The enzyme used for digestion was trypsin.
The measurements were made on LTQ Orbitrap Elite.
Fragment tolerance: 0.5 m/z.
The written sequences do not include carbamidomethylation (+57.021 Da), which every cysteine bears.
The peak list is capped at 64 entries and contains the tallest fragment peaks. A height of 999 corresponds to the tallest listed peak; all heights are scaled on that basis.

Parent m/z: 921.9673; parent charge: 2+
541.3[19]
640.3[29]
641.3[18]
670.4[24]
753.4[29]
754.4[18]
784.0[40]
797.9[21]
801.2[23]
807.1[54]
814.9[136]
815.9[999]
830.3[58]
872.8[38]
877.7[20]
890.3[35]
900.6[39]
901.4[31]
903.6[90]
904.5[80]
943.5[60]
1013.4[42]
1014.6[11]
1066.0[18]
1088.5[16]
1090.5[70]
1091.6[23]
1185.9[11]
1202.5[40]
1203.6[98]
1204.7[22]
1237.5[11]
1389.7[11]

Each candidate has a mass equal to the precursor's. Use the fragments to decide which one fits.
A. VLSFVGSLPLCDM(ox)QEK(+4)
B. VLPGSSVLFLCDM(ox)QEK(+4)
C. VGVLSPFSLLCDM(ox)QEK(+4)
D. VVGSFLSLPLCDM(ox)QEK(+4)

Option B, VLPGSSVLFLCDM(ox)QEK(+4). b and y ions that find a matching peak: 7 for A, 13 for B, 6 for C and 6 for D.

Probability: 99%
Explained peaks:
- 815.9: y(14)^2+
- 1203.6: y(9)
- 1090.5: y(8)
- 943.5: y(7)
- 830.3: y(6)
- 1013.4: b(10)
- 900.6: b(9)
- 640.3: b(7)
- 753.4: b(8)
- 670.4: y(5)
- 1091.6: y(8) iso1
- 1204.7: y(9) iso1
- 541.3: b(6)
- 754.4: b(8) iso1
- 1014.6: b(10) iso1